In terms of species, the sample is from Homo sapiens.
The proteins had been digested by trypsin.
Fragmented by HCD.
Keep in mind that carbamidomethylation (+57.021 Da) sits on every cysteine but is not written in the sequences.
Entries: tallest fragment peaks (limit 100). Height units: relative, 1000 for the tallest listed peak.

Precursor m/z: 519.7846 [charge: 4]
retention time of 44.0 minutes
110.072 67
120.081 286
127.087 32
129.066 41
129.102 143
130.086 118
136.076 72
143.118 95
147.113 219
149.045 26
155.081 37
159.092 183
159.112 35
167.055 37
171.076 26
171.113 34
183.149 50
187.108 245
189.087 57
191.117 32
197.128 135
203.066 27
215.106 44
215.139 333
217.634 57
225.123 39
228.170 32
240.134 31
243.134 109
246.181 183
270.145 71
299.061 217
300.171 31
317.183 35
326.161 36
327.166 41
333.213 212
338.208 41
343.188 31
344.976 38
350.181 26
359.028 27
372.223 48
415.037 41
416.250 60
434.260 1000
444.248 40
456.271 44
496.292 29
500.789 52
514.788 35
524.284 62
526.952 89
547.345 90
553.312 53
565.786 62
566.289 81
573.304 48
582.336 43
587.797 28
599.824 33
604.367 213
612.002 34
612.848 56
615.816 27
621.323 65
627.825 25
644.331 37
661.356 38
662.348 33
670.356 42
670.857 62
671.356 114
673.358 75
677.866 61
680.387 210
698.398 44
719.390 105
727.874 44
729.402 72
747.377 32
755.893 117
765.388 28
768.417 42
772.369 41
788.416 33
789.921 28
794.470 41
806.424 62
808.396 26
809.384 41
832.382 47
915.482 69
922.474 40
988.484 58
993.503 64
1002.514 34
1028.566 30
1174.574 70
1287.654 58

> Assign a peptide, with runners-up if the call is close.
EILWRPKEAFSDGITSVK (confidence 99%)

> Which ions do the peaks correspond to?
147.113 y1 +K | 246.181 y2 +V | 333.213 y3 +S | 434.260 y4 +T | 217.634 y4^2 | 547.345 y5 +I | 604.367 y6 +G | 719.390 y7 +D | 806.424 y8 +S | 612.002 y16^3 | 243.134 b2 +EI | 698.398 b5 +LWR | 765.388 b13^2 | 129.102 y1-H2O | 130.086 y1-NH3 | 228.170 y2-H2O | 416.250 y4-H2O | 788.416 y8-H2O | 225.123 b2-H2O | 338.208 b3-H2O | 524.284 b4-H2O | 680.387 b5-H2O | 553.312 b9-H2O^2 | 670.356 b11-H2O^2 | 670.857 b11-NH3^2 | 727.874 b12-H2O^2 | 215.139 a2 | 143.118 internal GI-CO | 159.112 internal SV-CO | 171.076 internal TS-H2O | 171.113 internal GI | 187.108 internal SV | 189.087 internal TS | 203.066 internal SD | 300.171 internal LW | 343.188 internal WR | 456.271 internal LWR | 573.304 internal PKEAF | 120.081 imm(F) | 159.092 imm(W)

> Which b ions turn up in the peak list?
b2, b5 and b13.

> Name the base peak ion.
At m/z 434.260 the ion is y4, which denotes the last 4 residues (TSVK), charge 1+.